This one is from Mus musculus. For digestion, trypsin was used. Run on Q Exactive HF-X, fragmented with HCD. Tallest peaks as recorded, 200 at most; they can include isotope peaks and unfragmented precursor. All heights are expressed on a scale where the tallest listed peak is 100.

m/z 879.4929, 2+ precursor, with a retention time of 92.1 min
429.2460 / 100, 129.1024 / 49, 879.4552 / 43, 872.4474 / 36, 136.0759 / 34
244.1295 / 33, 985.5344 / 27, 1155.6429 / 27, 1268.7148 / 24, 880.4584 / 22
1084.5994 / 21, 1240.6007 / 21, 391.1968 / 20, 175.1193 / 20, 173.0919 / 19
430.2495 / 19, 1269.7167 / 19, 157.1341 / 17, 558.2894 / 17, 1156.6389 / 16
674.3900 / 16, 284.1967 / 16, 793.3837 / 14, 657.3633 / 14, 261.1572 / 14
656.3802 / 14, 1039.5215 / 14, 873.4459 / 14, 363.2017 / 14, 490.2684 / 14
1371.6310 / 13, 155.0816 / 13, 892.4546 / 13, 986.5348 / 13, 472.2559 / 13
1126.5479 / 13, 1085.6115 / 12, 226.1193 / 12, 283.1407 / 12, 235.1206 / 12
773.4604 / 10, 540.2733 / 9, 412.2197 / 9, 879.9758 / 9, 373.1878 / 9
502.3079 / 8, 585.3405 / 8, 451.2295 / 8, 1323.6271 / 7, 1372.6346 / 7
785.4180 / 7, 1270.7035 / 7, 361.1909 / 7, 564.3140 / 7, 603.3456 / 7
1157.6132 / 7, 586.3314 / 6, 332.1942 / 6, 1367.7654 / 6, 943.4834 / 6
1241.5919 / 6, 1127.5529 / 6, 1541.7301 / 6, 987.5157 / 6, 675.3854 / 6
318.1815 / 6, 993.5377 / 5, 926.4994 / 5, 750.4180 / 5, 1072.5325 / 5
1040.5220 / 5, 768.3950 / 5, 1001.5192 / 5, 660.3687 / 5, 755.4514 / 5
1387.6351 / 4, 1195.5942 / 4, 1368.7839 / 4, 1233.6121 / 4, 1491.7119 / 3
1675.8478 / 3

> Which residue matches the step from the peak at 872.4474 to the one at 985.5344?
Gap 113.0870: leucine or isoleucine (L/I), residue mass 113.0841.

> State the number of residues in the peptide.
The peptide is 17 residues long.

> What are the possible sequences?
TAAFVLAVLSQVEPANK (99%)

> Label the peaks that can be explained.
429.25 (y4); 129.10 (y1-H2O); 872.45 (y8); 244.13 (b3); 985.53 (y9); 1155.64 (y11); 1268.71 (y12); 1084.60 (y10); 391.20 (b4); 173.09 (b2); 430.25 (y4 13C); 1269.72 (y12 13C); 558.29 (y5); 1156.64 (y11 13C); 674.39 (b7); 284.20 (int. VLA); 657.36 (y6); 261.16 (y2); 656.38 (b7-H2O); 873.45 (y8 13C); 363.20 (a4); 490.27 (b5); 155.08 (b2-H2O); 986.53 (y9 13C); 472.26 (b5-H2O); 1085.61 (y10 13C); 226.12 (b3-H2O); 283.14 (int. PAN); 773.46 (b8); 540.27 (y5-H2O); 412.22 (y4-NH3); 373.19 (b4-H2O); 585.34 (b6-H2O); 785.42 (y7); 603.35 (b6); 332.19 (y3); 318.18 (int. AFV); 768.40 (y7-NH3); 755.45 (b8-H2O)

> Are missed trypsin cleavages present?
No.

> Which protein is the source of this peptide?
RNA helicase (Ddx19b, Q8BZY3), residues 160 to 176.

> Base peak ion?
Ion: y4. m/z: 429.2460. Corresponds to the last 4 residues (PANK), charge 1+.

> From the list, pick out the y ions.
y2, y3, y4, y5, y6, y7, y8, y9, y10, y11 and y12.